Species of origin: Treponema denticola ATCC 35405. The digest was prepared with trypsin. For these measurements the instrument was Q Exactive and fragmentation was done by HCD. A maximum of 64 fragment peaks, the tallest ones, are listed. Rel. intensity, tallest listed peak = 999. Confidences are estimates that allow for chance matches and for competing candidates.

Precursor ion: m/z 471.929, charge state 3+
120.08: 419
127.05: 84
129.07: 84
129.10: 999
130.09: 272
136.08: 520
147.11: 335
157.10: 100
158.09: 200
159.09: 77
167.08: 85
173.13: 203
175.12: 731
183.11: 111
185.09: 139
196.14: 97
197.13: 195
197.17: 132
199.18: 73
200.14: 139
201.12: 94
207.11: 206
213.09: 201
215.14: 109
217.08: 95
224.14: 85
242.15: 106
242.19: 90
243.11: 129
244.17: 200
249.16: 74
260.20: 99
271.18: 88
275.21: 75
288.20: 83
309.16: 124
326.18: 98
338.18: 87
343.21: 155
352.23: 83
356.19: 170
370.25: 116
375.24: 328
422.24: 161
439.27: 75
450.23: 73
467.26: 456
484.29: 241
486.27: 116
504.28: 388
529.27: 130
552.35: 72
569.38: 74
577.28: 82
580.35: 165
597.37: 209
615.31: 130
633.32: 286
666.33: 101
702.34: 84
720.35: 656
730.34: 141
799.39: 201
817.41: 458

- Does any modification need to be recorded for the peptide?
  Negative.

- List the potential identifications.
  KLQNLPSEESLR (prob. 99%)

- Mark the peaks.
  - y1, 175.12
- y2, 288.20
- y3, 375.24
- y4, 504.28
- y5, 633.32
- y6, 720.35
- y7, 817.41
- b2, 242.19
- b3, 370.25
- b4, 484.29
- b5, 597.37
- y1-NH3, 158.09
- y2-NH3, 271.18
- y4-H2O, 486.27
- y5-H2O, 615.31
- y6-H2O, 702.34
- y7-H2O, 799.39
- b3-H2O, 352.23
- b4-NH3, 467.26
- b5-NH3, 580.35
- a5, 569.38
- int PS-CO, 157.10
- int PS-H2O, 167.08
- int SL-CO, 173.13
- int SL-H2O, 183.11
- int PS, 185.09
- int SL, 201.12
- int SE, 217.08
- int LQ, 242.15
- int QN, 243.11
- int LQN, 356.19

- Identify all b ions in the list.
  b2, b3, b4 and b5.